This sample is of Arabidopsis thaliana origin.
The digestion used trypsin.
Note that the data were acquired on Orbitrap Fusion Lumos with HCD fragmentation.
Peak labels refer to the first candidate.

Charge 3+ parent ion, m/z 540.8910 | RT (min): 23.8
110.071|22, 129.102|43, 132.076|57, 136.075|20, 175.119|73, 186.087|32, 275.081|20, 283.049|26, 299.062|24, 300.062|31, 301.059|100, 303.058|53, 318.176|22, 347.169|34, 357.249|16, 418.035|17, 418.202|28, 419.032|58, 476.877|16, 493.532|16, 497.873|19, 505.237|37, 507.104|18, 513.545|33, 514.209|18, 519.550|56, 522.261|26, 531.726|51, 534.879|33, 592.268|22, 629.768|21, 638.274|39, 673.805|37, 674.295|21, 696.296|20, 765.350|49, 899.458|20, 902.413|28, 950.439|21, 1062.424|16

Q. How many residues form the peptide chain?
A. The peptide is 15 residues long.

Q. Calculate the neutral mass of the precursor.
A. Multiplying (m/z − 1.00728) by 3 gives a neutral mass of 1619.651 Da.

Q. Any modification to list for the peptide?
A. Yes. To be listed: carbamidomethylation on C2 and carbamidomethylation on C6.

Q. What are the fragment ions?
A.
318.176 y4
522.261 y6
765.350 y8
902.413 y9
1062.424 y10
531.726 y10^2+
638.274 y12^2+
673.805 y13^2+
275.081 b2
129.102 y1-H2O
505.237 y6-NH3
629.768 y12-NH3^2+
110.071 imm. H

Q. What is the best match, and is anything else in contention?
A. NC[Carbamidomethyl]ANVC[Carbamidomethyl]HNEGFGGGK
Probability correct: 99%

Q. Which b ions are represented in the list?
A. b2.

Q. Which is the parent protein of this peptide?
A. Defensin-like protein 1 (PDF2.3, Q9ZUL7), residues 49 to 63.

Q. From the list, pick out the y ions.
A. y4, y6, y8, y9, y10, y12 and y13.